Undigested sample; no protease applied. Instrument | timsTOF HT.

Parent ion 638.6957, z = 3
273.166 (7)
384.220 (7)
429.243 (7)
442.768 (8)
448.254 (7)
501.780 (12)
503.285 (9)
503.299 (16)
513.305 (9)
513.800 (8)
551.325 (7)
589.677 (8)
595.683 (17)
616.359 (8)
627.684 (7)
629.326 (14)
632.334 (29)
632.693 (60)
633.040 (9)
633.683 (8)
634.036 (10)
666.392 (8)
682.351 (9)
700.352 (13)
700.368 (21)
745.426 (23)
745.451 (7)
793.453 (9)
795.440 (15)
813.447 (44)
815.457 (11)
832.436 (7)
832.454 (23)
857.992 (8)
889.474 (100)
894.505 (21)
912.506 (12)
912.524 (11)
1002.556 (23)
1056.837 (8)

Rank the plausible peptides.
1. EAKTQAALVLGSLEARKE (99%)

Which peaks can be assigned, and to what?
889.474 (y8); 632.693 (prec-H2O+++); 813.447 (b8); 632.334 (y5); 745.426 (y6); 832.454 (y7); 1002.556 (y9); 894.505 (b9-H2O); 700.368 (b7); 595.683 (y17+++); 503.299 (y4); 795.440 (b8-H2O); 629.326 (b6); 501.780 (y9++); 912.524 (b9); 682.351 (b7-H2O); 513.305 (b10++); 793.453 (y15++); 429.243 (internal-AKTQ); 551.325 (y10++); 448.254 (b9-NH3++)